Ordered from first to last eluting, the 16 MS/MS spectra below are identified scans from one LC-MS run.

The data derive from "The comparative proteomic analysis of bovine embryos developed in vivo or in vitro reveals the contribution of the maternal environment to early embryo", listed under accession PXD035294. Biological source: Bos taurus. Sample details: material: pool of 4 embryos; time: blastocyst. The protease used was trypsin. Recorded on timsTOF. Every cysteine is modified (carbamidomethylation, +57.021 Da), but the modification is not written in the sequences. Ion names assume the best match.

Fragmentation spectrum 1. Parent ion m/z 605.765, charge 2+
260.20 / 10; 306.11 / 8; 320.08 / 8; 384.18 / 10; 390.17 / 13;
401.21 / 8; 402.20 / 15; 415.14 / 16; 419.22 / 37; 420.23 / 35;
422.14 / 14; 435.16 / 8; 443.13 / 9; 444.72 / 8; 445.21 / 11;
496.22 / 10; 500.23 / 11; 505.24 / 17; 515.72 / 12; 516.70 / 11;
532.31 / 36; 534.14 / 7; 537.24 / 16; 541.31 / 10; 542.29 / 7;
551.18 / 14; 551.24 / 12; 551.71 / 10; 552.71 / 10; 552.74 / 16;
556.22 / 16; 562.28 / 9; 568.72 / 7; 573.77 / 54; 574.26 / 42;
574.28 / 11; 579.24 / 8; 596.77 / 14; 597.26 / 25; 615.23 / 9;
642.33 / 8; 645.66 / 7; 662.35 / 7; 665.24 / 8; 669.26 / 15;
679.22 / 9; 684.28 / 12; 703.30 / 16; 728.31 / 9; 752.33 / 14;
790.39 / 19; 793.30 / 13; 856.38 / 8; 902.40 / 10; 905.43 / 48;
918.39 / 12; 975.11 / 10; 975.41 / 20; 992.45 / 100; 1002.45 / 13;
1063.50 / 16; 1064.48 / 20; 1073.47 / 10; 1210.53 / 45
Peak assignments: {"306.11": "b3+", "401.21": "y4-H2O+", "402.20": "y4-NH3+", "419.22": "y4+", "500.23": "EEIQ internal", "532.31": "y5+", "573.77": "precursor-CH4SO++", "596.77": "precursor-H2O++", "597.26": "precursor-NH3++", "615.23": "b6-CH4SO+", "679.22": "b6+", "728.31": "b7-CH4SO+", "790.39": "y7+", "905.43": "y8+", "975.41": "y9-NH3+", "992.45": "y9+", "1063.50": "y10+", "1210.53": "precursor+"}
Ranking:
* M[Oxidation]ASDEEIQGSK - very high, 99%
Bond coverage: 6 of 10; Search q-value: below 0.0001; Source protein: Palladin, cytoskeletal associated protein (PALLD, A0A3Q1MYK9); Order not fixed by the main ion series: Q8-K11

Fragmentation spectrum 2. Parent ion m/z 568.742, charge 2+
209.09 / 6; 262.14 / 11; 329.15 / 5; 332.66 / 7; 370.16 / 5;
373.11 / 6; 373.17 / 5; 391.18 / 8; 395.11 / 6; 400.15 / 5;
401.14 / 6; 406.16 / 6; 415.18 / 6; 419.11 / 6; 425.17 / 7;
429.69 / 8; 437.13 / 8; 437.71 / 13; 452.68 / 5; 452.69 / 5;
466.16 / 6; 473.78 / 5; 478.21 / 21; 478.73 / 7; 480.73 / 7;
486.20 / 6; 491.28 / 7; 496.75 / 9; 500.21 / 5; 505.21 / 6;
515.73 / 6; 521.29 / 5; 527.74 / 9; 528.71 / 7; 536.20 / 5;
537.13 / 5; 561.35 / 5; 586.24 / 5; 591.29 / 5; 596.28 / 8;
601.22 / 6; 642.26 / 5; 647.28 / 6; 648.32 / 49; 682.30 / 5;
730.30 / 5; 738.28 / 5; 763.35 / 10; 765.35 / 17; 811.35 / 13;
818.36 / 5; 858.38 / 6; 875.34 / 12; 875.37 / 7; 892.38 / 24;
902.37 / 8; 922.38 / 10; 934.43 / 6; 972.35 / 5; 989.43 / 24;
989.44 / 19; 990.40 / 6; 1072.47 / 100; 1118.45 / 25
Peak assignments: {"262.14": "y2+", "373.17": "y3-H2O+", "391.18": "y3+", "415.18": "EDGL internal", "478.21": "y4+", "591.29": "y5+", "648.32": "y6+", "682.30": "b7-CH4SO+", "763.35": "y7+", "875.34": "b8+", "875.37": "y8-NH3+", "892.38": "y8+", "972.35": "b9-H2O+", "989.44": "y9+"}
Ranking:
* M[Oxidation]PEDGLSEDK - very high, 99%
Bond coverage: 8 of 9; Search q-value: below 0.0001; Order not fixed by the main ion series: D9-K10

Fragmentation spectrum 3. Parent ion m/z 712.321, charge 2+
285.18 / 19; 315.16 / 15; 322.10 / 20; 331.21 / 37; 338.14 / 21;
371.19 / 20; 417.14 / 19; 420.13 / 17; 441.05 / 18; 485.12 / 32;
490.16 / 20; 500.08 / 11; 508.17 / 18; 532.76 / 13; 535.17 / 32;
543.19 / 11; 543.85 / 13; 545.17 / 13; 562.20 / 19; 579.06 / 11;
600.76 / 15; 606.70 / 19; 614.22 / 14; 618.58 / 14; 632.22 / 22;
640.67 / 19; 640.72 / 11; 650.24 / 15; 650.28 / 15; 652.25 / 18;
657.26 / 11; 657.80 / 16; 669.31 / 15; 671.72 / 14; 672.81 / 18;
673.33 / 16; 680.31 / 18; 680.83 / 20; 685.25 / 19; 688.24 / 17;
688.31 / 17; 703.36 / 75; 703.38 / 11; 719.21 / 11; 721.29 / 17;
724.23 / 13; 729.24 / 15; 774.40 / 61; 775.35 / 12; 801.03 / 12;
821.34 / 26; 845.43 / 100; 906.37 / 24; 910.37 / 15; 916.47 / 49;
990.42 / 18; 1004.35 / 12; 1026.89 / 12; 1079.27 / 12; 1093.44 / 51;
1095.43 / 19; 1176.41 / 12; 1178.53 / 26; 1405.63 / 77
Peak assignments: {"490.16": "b5-H2O+", "508.17": "b5+", "632.22": "b7-H2O+", "650.24": "b7+", "703.36": "y7+", "721.29": "b8+", "774.40": "y8+", "845.43": "y9+", "916.47": "y10+", "1093.44": "b12+", "1178.53": "y12+"}
Ranking:
* STGDM[Oxidation]AAAGSVEPSK - high, 90%
Bond coverage: 6 of 14; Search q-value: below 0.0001; Source protein: Tight junction protein 2 (TJP2, A0A3Q1NJS7); Order not fixed by the main ion series: S1-G3, D4-M5, G9-E12, P13-K15

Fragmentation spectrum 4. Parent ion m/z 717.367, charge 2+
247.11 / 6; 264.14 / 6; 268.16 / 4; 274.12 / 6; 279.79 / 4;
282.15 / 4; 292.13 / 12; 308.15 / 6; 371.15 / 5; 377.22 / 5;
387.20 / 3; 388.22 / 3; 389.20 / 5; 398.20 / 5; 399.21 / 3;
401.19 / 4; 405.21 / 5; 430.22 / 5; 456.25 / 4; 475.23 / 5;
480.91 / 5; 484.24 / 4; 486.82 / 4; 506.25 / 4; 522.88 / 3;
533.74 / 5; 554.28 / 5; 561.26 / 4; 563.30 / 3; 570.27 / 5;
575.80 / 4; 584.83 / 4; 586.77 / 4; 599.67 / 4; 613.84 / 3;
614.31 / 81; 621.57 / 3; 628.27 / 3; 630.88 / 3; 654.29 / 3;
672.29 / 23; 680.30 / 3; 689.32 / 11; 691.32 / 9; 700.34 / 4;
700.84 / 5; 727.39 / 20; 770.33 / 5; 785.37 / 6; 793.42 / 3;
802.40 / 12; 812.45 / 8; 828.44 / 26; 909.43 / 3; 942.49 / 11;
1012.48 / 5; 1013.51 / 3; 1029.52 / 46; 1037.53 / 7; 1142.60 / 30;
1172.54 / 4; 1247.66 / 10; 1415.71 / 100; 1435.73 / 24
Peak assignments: {"264.14": "a2+", "274.12": "b2-H2O+", "292.13": "b2+", "371.15": "PSDA internal", "377.22": "a3+", "387.20": "b3-H2O+", "405.21": "b3+", "430.22": "y4+", "506.25": "y10-H2O++", "563.30": "y11-NH3++", "614.31": "y6+", "689.32": "b6-H2O+", "727.39": "y7+", "802.40": "b7-H2O+", "828.44": "y8+", "942.49": "y9+", "1012.48": "y10-NH3+", "1029.52": "y10+", "1142.60": "y11+", "1172.54": "b11-H2O+"}
Ranking:
* QYISNTLPSDAPK - very high, 99%
Bond coverage: 7 of 12; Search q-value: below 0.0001; Source protein: Cordon-bleu WH2 repeat protein like 1 (COBLL1, A0A3Q1NNE9); Order not fixed by the main ion series: Q1-Y2, P8-S9, D10-K13

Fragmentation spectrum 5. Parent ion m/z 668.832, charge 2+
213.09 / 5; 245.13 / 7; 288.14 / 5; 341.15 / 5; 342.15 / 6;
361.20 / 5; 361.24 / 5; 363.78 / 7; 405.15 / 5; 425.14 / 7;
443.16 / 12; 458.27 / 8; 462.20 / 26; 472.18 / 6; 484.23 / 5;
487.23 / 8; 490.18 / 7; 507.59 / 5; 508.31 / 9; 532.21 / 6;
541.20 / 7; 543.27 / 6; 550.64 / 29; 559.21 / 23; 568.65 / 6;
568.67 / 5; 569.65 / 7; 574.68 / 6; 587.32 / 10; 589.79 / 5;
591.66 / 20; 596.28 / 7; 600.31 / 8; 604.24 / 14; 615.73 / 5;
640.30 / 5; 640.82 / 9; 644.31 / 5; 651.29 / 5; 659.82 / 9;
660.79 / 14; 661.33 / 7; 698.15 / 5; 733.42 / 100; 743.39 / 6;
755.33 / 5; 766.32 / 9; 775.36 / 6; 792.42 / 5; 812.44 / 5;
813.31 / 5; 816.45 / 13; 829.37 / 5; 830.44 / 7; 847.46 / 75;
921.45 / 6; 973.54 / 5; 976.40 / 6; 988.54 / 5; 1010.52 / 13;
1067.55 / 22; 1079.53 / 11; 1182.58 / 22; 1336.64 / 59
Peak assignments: {"361.24": "y3+", "462.20": "a5+", "472.18": "b5-H2O+", "487.23": "NPQF internal", "490.18": "b5+", "508.31": "y4+", "587.32": "PQFIT internal", "604.24": "b6+", "640.30": "y11++", "659.82": "precursor-H2O++", "733.42": "y6+", "830.44": "y7-NH3+", "847.46": "y7+", "976.40": "b9+", "1010.52": "y8+", "1067.55": "y9+", "1182.58": "y10+", "1336.64": "precursor+"}
Ranking:
* GPDGYNPQFITK - very high, 99%
Bond coverage: 8 of 11; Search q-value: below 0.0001; Source protein: Putative helicase MOV-10 (MOV10, Q0V8H6); Order not fixed by the main ion series: P7-Q8, I10-K12

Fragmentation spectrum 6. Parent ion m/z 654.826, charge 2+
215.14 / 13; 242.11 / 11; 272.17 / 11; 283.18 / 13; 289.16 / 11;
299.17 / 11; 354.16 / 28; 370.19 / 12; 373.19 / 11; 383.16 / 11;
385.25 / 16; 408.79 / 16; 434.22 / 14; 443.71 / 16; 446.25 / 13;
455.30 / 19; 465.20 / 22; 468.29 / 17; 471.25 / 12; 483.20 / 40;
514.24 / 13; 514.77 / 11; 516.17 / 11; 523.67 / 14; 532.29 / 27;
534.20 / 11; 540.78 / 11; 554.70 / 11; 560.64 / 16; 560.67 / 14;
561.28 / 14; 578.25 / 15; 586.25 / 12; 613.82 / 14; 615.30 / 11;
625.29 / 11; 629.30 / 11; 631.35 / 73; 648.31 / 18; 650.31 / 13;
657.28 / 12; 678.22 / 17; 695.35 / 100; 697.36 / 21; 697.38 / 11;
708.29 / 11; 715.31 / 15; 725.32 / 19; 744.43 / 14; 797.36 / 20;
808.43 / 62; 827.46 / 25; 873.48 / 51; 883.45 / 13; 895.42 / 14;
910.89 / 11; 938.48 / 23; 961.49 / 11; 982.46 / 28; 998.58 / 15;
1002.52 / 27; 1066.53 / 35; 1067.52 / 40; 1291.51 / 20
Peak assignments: {"215.14": "a2+", "272.17": "y2+", "354.16": "b3-H2O+", "385.25": "y3+", "483.20": "b4-H2O+", "532.29": "y4+", "631.35": "y5-CH4SO+", "695.35": "y5+", "744.43": "y6-CH4SO+", "808.43": "y6+", "873.48": "y7-CH4SO+", "1002.52": "y8-CH4SO+", "1066.53": "y8+", "1067.52": "y8+ isotope"}
Ranking:
* ELEEIYM[Oxidation]LPR - very high, 99%
Bond coverage: 6 of 9; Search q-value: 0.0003; Order not fixed by the main ion series: E1-L2, P9-R10

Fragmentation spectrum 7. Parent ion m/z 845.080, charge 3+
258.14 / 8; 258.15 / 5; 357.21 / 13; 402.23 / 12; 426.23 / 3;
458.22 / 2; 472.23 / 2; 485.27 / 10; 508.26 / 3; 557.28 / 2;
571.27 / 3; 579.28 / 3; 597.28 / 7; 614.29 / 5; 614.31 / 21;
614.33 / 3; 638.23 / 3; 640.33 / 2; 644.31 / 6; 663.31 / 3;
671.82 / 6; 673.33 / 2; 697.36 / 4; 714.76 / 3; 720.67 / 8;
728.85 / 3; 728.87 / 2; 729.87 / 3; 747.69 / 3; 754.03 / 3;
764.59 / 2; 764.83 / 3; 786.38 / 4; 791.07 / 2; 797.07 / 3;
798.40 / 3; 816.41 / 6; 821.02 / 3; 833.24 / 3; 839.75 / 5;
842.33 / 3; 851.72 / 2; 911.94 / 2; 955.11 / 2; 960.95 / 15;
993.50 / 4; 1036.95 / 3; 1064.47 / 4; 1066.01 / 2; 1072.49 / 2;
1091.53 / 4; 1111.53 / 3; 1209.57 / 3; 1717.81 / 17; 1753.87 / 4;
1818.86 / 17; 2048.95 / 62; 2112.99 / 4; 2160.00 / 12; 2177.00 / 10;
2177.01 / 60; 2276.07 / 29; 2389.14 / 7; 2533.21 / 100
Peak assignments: {"258.15": "b3+", "357.21": "b4+", "402.23": "y4+", "458.22": "VQET internal", "485.27": "b5+", "557.28": "y11++", "597.28": "b6-NH3+", "614.31": "b6+", "663.31": "y14-NH3++", "671.82": "y14++", "798.40": "b8-H2O+", "816.41": "b8+", "1717.81": "y17+", "1818.86": "y18+", "2048.95": "y20+", "2160.00": "y21-NH3+", "2177.01": "y21+", "2276.07": "y22+", "2389.14": "y23+", "2533.21": "precursor+"}
Ranking:
* SGIVQETTFDLGGDVHSGM[Oxidation]ALPASK - high, 90%
Bond coverage: 10 of 24; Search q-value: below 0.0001; Source protein: Afadin (AFDN, A0A3Q1M9W3); Order not fixed by the main ion series: S1-G2, F9-L11, G12-D14, V15-L21, P22-K25

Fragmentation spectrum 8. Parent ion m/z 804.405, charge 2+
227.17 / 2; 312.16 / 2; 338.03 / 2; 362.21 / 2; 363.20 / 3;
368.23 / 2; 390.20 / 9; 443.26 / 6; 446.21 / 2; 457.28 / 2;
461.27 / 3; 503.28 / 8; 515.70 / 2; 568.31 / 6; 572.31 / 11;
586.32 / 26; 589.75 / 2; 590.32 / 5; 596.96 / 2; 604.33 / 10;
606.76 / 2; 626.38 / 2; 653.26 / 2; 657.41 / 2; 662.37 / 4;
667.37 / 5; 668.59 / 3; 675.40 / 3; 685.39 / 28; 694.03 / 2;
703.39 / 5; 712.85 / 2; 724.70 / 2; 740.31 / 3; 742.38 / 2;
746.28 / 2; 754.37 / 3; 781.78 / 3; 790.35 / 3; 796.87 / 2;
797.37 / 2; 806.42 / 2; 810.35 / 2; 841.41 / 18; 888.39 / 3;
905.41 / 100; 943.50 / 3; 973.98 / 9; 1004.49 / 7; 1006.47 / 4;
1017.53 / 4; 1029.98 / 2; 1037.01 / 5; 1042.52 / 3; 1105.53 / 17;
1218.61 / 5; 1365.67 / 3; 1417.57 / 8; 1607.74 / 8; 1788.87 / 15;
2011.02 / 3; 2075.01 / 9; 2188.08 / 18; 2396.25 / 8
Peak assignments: {"362.21": "a3+", "390.20": "b3+", "461.27": "FLTV internal", "503.28": "b4+", "586.32": "b5-H2O+", "604.33": "b5+", "675.40": "a6+", "685.39": "b6-H2O+", "703.39": "b6+", "790.35": "y8-H2O+", "841.41": "y9-CH4SO+", "888.39": "y9-NH3+", "905.41": "y9+", "1004.49": "y10+", "1105.53": "y11+", "1218.61": "y12+", "1365.67": "y13+"}
Ranking:
* EIFLTVPVGGGESM[Oxidation]R - high, 90%
Bond coverage: 5 of 14; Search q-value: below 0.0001; Source protein: Borealin (CDCA8, A4IFM5); Order not fixed by the main ion series: E1-I2, P7-R15

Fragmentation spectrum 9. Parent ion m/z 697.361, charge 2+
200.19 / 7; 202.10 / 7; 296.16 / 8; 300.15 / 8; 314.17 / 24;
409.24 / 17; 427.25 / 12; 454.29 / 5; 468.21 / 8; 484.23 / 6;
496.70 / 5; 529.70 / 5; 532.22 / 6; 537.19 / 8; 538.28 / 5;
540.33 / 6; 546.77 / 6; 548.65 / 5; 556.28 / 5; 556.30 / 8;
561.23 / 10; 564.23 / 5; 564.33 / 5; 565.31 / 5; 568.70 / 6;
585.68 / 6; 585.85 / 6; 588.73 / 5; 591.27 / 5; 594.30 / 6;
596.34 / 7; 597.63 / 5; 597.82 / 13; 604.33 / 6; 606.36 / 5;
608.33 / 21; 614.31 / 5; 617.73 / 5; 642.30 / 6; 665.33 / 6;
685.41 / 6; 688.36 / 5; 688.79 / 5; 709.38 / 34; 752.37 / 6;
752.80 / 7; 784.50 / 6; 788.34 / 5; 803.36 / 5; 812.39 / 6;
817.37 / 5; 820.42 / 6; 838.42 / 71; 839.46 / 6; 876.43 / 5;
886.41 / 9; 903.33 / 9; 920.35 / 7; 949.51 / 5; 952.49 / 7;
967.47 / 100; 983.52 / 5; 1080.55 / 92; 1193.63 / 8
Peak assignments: {"296.16": "b3-H2O+", "314.17": "b3+", "409.24": "b4-H2O+", "427.25": "b4+", "484.23": "y8++", "538.28": "b5-H2O+", "556.30": "b5+", "608.33": "y5+", "688.36": "precursor-H2O++", "709.38": "y6+", "820.42": "y7-H2O+", "838.42": "y7+", "967.47": "y8+", "1080.55": "y9+", "1193.63": "y10+"}
Ranking:
* EALLEETNSFLK - very high, 99%
Bond coverage: 6 of 11; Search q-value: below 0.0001; Source protein: Myocardial zonula adherens protein (MYZAP, A0A3Q1N3X0); Order not fixed by the main ion series: E1-A2, N8-K12

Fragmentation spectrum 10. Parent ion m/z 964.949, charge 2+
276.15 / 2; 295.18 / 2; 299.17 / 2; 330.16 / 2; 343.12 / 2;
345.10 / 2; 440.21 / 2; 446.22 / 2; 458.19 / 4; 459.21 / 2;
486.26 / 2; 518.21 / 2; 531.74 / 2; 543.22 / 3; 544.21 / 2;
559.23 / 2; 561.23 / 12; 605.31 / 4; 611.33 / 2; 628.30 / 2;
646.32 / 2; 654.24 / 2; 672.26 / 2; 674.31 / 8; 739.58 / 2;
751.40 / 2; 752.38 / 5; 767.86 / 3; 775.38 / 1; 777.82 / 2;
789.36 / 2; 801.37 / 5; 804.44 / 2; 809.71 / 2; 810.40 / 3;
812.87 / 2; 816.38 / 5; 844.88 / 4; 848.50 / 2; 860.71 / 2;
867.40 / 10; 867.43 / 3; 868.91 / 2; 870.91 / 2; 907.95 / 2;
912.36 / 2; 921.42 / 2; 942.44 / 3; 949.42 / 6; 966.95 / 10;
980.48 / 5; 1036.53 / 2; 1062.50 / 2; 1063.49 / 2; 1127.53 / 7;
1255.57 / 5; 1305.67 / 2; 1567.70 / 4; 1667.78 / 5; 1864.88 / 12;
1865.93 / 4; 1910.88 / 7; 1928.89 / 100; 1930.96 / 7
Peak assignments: {"276.15": "y2+", "299.17": "b3+", "330.16": "TDI internal", "459.21": "TDIE internal", "486.26": "y4-H2O+", "543.22": "b5-H2O+", "544.21": "b5-NH3+", "561.23": "b5+", "605.31": "y5+", "628.30": "y10++", "646.32": "a6+", "674.31": "b6+", "752.38": "y6+", "867.40": "y7+", "949.42": "b8+", "980.48": "y8+", "1062.50": "b9+", "1127.53": "y9+", "1255.57": "y10+", "1928.89": "precursor+"}
Ranking:
* LQGM[Oxidation]DIQM[Oxidation]IDFTDIEK - very high, 99%
Bond coverage: 9 of 15; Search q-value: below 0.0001; Order not fixed by the main ion series: L1-G3, M4-D5, T12-I14, E15-K16

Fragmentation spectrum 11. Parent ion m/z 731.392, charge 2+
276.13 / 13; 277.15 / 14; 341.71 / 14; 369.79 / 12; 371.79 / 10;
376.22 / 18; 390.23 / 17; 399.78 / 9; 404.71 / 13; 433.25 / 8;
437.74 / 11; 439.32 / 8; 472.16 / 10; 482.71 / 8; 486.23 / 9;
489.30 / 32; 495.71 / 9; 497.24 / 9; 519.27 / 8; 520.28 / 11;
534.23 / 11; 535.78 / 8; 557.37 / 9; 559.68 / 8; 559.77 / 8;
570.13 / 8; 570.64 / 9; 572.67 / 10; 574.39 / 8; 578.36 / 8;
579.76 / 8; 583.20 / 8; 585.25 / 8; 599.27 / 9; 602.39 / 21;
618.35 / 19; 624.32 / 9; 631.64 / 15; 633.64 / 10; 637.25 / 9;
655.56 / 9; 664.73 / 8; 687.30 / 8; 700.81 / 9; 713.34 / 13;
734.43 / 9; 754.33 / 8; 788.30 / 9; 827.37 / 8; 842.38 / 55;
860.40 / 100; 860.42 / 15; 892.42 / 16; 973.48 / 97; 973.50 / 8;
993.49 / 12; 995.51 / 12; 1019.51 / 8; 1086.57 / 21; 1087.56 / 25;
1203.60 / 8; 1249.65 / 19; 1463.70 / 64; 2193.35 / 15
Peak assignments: {"277.15": "LY internal", "376.22": "b3+", "390.23": "LYL internal", "472.16": "PDSGD internal", "489.30": "b4+", "519.27": "y5+", "574.39": "a5+", "585.25": "PDSGDI internal", "602.39": "b5+", "713.34": "y7-H2O+", "842.38": "y8-H2O+", "860.40": "y8+", "973.48": "y9+", "1086.57": "y10+", "1087.56": "b10+", "1249.65": "y11+"}
Ranking:
* VLYLLEPDSGDIK - very high, 99%
Bond coverage: 6 of 12; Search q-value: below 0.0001; Source protein: UTP20 small subunit processome component (UTP20, E1BGE2); Order not fixed by the main ion series: V1-L2, E6-D8, S9-G10, D11-K13

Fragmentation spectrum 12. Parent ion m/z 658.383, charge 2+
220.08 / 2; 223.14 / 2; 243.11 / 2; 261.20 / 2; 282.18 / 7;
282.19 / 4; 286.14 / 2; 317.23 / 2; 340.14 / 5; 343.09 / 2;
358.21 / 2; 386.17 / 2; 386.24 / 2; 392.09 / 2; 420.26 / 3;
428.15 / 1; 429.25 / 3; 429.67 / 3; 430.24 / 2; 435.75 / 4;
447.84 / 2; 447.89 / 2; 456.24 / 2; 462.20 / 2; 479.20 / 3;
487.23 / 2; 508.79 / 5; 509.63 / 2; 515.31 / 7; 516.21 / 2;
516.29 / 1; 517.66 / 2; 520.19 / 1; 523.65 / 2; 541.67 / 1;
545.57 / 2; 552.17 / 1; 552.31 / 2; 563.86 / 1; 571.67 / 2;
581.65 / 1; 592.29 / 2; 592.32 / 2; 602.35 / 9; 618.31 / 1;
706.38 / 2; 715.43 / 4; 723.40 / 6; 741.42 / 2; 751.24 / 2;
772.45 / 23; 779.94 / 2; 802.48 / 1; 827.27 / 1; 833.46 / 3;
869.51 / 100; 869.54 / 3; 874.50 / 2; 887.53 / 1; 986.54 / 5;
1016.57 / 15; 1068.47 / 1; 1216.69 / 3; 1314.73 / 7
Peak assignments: {"282.18": "b3-H2O+", "358.21": "y7++", "429.25": "b4-H2O+", "508.79": "y10++", "515.31": "y5+", "602.35": "y6+", "715.43": "y7+", "772.45": "y8+", "869.51": "y9+", "1016.57": "y10+", "1216.69": "y12+"}
Ranking:
* VSLFPGLSPSALK - very high, 99%
Bond coverage: 7 of 12; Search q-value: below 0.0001; Source protein: Tankyrase 1 binding protein 1 (TNKS1BP1, A0A3Q1N4H7); Order not fixed by the main ion series: S2-L3, P9-K13

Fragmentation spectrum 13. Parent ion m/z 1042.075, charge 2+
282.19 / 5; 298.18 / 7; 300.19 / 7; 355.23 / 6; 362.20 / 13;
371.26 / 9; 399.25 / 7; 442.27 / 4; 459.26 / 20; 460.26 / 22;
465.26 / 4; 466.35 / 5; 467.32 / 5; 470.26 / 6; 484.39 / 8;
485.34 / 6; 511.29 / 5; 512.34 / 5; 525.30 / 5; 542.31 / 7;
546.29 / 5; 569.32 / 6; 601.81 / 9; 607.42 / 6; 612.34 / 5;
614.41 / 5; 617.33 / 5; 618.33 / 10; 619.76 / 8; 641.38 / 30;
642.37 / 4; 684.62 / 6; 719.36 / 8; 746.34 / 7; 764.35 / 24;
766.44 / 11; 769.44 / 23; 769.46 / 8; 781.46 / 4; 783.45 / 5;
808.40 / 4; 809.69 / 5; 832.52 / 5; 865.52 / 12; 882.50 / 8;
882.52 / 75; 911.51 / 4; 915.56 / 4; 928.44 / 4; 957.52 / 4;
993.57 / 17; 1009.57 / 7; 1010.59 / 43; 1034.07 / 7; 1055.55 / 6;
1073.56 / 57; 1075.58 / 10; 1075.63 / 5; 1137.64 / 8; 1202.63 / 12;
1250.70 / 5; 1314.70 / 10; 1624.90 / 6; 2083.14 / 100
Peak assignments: {"300.19": "b3+", "362.20": "y4+", "399.25": "b4+", "459.26": "y5+", "470.26": "VLEQ internal", "512.34": "b5+", "546.29": "y6+", "617.33": "y7+", "641.38": "b6+", "746.34": "y8-H2O+", "764.35": "y8+", "769.44": "b7+", "882.52": "b8+", "993.57": "b9-NH3+", "1010.59": "b9+", "1055.55": "y11-H2O+", "1073.56": "y11+", "1250.70": "y13-CH4SO+", "1314.70": "y13+", "1624.90": "b15+", "2083.14": "precursor+"}
Ranking:
* VSLVLEQLQPLVM[Oxidation]ASPGSAK - very high, 99%
Bond coverage: 12 of 19; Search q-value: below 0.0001; Source protein: Cingulin (CGN, F1MYN2); Order not fixed by the main ion series: V1-L3, P10-V12, G17-K20

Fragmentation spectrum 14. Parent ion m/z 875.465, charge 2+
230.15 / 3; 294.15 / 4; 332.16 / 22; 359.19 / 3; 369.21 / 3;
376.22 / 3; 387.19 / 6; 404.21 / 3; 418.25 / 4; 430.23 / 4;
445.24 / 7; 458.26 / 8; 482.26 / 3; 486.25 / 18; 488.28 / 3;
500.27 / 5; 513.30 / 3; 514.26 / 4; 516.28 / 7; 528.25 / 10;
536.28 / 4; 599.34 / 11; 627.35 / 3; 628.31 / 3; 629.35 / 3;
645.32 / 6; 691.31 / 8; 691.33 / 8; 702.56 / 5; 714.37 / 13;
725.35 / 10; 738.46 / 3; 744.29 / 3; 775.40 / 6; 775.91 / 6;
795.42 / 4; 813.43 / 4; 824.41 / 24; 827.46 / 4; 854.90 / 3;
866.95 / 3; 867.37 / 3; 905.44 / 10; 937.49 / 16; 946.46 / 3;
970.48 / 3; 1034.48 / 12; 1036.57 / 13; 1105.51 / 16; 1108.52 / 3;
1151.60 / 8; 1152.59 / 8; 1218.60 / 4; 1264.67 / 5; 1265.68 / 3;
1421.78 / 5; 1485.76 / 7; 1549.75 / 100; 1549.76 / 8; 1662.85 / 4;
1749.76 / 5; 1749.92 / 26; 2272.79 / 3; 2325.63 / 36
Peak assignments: {"359.19": "a4+", "376.22": "IVY internal", "387.19": "b4+", "404.21": "y4+", "458.26": "a5+", "486.25": "b5+", "599.34": "b6+", "714.37": "b7+", "725.35": "y7+", "775.40": "y15++", "775.91": "y15++ isotope", "795.42": "b8-H2O+", "813.43": "b8+", "824.41": "y8+", "866.95": "precursor-NH3++", "937.49": "y9+", "1036.57": "y10+", "1151.60": "y11+", "1152.59": "y11+ isotope", "1264.67": "y12+", "1749.92": "precursor+"}
Ranking:
* VTEGVLDVIVYASAADK - very high, 99%
Bond coverage: 9 of 16; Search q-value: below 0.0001; Order not fixed by the main ion series: V1-T2, E3-G4, Y11-S13, A14-K17
Further peaks fit a co-eluting peptide: SIPAYLAETLYYAM[Oxidation]K (2+, m/z 875.44): b4+ 369.21, y4+ 528.25, y5+ 691.31, y7+ 905.44, y8+ 1034.48, y9+ 1105.51, y10+ 1218.60, y13+ 1549.75

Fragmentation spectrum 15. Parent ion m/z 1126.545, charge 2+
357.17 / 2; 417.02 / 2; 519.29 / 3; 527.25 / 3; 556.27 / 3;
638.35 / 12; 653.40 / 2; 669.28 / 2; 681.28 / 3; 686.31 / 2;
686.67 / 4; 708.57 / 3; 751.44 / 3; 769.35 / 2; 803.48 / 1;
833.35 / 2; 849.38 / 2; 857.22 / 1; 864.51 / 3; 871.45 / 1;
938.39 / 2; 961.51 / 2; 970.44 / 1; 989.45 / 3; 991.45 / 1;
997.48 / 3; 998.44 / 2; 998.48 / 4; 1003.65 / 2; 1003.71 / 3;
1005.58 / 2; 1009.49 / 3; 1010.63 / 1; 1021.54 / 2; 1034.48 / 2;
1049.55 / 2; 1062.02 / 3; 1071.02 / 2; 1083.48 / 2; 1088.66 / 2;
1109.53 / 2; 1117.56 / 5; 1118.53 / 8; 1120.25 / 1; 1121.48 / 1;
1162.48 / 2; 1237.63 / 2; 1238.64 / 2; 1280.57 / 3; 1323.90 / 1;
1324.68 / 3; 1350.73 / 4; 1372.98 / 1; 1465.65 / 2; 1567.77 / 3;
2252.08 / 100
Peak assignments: {"357.17": "b3+", "638.35": "y5+", "669.28": "b6-NH3+", "686.31": "b6+", "751.44": "y6+", "769.35": "b7-H2O+", "864.51": "y7+", "997.48": "y17-NH3++", "998.44": "b9-NH3+", "1117.56": "precursor-H2O++", "1237.63": "y10+", "1350.73": "y11+", "2252.08": "precursor+"}
Ranking:
* IQDTNNTDLEEDIIYQLSK - high, 90%
Bond coverage: 7 of 18; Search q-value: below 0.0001; Source protein: WD repeat-containing protein 75 (WDR75, A0A3Q1MDP7); Order not fixed by the main ion series: I1-D3, T4-N6, T7-D8, E10-D12, Y15-K19

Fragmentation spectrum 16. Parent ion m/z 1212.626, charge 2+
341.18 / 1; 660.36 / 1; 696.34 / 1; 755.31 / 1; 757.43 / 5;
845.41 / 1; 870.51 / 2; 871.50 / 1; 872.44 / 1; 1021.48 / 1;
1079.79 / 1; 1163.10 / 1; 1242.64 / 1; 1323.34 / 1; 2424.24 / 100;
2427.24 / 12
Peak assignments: {"660.36": "y6+", "757.43": "y7+", "870.51": "y8+", "1163.10": "y20++", "1242.64": "y11+"}
Ranking:
* VIYENEIHALWADLPPSTISR - high, 90%
Bond coverage: 5 of 20; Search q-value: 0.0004; Source protein: Zona pellucida sperm-binding protein 2 (ZP2, Q9BH10); Order not fixed by the main ion series: I2-L10, W11-D13, P16-R21